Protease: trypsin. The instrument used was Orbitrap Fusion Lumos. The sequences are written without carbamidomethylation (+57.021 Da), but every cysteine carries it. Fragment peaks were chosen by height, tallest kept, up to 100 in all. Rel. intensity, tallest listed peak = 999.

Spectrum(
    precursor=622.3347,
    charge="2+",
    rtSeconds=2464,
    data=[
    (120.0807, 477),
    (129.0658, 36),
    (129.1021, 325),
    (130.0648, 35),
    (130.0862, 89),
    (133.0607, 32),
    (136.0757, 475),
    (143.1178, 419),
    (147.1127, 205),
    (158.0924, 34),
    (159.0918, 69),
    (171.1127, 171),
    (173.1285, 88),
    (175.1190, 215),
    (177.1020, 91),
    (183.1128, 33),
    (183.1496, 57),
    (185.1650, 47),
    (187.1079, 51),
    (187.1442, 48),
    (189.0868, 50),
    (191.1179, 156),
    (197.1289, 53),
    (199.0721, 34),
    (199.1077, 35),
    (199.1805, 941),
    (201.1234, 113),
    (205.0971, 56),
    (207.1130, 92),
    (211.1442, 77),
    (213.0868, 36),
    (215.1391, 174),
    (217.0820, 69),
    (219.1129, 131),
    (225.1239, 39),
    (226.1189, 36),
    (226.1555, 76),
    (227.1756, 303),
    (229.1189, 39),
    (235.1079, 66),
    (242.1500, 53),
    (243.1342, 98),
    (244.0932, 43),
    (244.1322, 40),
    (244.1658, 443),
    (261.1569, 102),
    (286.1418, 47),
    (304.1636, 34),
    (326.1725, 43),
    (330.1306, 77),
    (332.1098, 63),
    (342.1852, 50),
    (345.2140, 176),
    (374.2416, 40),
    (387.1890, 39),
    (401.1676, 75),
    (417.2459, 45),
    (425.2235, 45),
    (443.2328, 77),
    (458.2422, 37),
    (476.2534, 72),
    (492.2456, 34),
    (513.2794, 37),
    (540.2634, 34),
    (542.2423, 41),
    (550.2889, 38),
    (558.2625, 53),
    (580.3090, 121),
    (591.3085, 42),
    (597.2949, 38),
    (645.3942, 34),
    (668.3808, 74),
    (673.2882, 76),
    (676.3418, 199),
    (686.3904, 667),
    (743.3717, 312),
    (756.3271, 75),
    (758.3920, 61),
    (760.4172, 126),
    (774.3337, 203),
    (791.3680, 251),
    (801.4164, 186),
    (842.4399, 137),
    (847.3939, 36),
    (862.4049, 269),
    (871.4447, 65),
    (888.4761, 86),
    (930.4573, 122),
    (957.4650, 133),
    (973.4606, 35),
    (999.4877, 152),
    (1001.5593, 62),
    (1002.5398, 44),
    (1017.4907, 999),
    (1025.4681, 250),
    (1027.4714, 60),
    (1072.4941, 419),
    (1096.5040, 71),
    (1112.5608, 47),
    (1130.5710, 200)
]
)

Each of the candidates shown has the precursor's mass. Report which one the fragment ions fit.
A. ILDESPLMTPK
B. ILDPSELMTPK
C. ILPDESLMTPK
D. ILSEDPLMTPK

Option: D; peptide: ILSEDPLMTPK.

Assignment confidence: firm
Fragment assignments: 129.10 is y1-H2O | 130.09 is y1-NH3 | 147.11 is y1 | 199.18 is a2 | 226.16 is y2-H2O | 227.18 is b2 | 244.17 is y2 | 326.17 is internal DPL | 332.11 is internal SED | 342.19 is internal PLM | 345.21 is y3 | 443.23 is internal PLMT | 458.24 is y4-H2O | 476.25 is y4 | 540.26 is b5-H2O | 668.38 is y6-H2O | 686.39 is y6 | 801.42 is y7 | 930.46 is y8 | 999.49 is y9-H2O | 1017.49 is y9 | 1112.56 is y10-H2O | 1130.57 is y10